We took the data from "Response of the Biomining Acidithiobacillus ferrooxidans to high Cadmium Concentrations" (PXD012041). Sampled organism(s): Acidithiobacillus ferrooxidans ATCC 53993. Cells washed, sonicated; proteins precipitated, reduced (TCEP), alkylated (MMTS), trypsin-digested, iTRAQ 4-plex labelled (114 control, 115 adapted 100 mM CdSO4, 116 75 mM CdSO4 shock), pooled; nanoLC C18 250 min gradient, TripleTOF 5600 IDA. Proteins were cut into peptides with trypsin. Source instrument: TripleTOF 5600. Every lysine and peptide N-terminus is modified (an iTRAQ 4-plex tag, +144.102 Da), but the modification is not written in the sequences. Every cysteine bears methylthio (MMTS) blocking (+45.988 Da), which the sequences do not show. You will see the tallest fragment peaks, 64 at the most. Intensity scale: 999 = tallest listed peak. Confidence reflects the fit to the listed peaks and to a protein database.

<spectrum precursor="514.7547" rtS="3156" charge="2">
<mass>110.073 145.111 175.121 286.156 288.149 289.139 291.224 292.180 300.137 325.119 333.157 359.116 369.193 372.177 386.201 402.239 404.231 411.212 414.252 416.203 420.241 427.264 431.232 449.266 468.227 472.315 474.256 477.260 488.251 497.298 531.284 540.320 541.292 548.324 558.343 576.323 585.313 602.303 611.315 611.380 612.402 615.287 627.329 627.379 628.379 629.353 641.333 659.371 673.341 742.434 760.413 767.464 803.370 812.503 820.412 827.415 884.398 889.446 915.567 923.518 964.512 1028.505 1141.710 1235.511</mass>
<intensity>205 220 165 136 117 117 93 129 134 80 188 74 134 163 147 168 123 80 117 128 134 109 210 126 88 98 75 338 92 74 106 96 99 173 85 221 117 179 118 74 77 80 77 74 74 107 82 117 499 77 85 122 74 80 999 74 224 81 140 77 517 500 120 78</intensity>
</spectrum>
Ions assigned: y1 (175.121); b1 (292.180); b3 (477.260); b4 (576.323); y2-18 (288.149); y6-64 (673.341); a3 (449.266)
Potential peptides:
- FANVM(+15.99)MR - 70%
- FANVMM(+15.99)R - 20%
These differ only in where the modification sits.
Protein match: Small ribosomal subunit protein uS7 (rpsG, B5ELX5); Taxon: Acidithiobacillus ferrooxidans; Measured neutral mass: 1027.495 Da